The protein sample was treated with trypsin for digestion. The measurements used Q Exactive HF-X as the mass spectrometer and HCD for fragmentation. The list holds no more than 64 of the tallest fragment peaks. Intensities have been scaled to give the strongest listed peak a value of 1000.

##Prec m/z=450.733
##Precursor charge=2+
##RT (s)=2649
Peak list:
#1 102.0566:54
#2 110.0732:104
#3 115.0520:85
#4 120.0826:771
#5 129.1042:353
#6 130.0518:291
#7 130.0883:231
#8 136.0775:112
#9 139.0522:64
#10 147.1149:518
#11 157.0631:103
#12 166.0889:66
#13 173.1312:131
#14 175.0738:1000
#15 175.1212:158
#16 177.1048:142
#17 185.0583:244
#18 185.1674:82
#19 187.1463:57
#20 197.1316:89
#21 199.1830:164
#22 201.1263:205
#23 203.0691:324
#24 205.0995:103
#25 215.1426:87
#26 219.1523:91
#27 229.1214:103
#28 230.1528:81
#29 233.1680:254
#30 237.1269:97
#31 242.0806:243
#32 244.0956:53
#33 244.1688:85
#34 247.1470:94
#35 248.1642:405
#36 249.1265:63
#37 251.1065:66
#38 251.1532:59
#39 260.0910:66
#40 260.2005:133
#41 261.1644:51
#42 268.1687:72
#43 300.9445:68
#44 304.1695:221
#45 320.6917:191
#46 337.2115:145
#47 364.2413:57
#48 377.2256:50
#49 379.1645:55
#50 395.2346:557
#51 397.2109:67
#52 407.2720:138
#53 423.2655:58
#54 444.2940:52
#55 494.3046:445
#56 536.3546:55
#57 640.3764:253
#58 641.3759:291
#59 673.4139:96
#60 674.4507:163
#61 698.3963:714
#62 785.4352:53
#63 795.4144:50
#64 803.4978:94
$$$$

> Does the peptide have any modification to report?
Nope.

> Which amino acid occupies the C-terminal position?
Lysine, written K.

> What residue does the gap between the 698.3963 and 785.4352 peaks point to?
The spacing of 87.0389 matches serine (S), whose residue mass is 87.0320.

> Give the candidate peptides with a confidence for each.
* DSGFVFTK 0.99

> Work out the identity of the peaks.
120.08 -> imm(F), 129.10 -> y1-H2O, 130.09 -> y1-NH3, 147.11 -> y1, 175.07 -> a2, 177.10 -> int GF-CO, 185.06 -> b2-H2O, 203.07 -> b2, 205.10 -> int GF, 219.15 -> int FV-CO, 230.15 -> y2-H2O, 242.08 -> b3-H2O, 247.15 -> int FV, 248.16 -> y2, 249.13 -> int FT, 260.09 -> b3, 304.17 -> int GFV, 377.23 -> y3-H2O, 395.23 -> y3, 494.30 -> y4, 641.38 -> y5, 698.40 -> y6, 785.44 -> y7

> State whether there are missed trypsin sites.
Count: 0.

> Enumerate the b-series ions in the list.
b2 and b3.